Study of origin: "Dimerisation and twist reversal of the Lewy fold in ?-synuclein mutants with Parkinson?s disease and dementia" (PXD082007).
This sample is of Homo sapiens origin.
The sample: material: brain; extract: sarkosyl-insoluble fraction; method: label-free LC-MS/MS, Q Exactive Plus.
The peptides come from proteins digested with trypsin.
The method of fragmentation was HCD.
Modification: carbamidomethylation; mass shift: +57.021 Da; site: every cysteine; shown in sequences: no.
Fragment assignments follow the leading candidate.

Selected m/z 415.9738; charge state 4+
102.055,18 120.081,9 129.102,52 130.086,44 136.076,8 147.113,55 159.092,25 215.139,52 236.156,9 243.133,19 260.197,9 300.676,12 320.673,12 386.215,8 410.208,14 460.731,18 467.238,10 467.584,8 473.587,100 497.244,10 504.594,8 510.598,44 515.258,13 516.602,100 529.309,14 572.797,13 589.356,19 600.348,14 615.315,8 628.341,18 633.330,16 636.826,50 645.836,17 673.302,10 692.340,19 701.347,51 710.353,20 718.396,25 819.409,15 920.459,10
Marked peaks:
E immonium	102.055
y1-H2O	129.102
y1-NH3	130.086
y1	147.113
W immonium	159.092
a2	215.139
b2	243.133
int TRQ	386.215
y7++	410.208
y8++	460.731
y12+++	473.587
int ETRQ	515.258
y13+++	516.602
a5	600.348
y6-H2O	615.315
b5	628.341
y6	633.330
y7	819.409
y8	920.459
ID: LETRQITWSRGADK - 99%
Backbone bonds with an ion: 7 of 13 | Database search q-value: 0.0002 | Source protein: 1-phosphatidylinositol 4,5-bisphosphate phosphodiesterase gamma-1 (PLCG1, P19174) | Species: Homo sapiens | Measured neutral mass: 1659.866 Da | Stretches of unproven order: T3-Q5, S9-D13